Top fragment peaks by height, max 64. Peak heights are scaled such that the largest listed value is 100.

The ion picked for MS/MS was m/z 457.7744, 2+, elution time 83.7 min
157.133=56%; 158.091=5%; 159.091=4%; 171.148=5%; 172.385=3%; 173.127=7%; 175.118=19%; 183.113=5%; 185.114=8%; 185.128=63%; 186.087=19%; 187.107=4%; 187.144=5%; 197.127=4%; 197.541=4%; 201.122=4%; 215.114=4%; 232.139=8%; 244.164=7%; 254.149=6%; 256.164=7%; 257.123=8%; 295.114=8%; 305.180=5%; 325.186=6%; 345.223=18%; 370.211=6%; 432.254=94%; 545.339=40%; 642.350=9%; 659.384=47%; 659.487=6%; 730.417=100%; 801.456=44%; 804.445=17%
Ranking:
1) LAANISIGR (prob. 99%)
Modifications: none
Molecular formula: C39H71N13O12
Monoisotopic mass: 913.5345 Da
Error: -0.3 ppm
Explained intensity: 86%
Residues the ladder does not order: none
Annotation:
157.13 a2+
158.09 y1-NH3+
173.13 int(IS-CO)
175.12 y1+
183.11 int(IS-H2O)
185.13 b2+
186.09 int(AN)
201.12 int(IS)
215.11 y2-NH3+
232.14 y2+
256.16 b3+
257.12 int(AAN)
345.22 y3+
370.21 b4+
432.25 y4+
545.34 y5+
642.35 y6-NH3+
659.38 y6+
730.42 y7+
801.46 y8+

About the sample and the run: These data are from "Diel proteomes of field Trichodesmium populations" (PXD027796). Recorded for this sample: organism: Trichodesmium; material: colonies of mixed morphology; setting: open ocean surface, subtropical Atlantic; extract: SDS protein extract, tryptic digest. Protease: trypsin. Acquisition instrument: Q Exactive HF.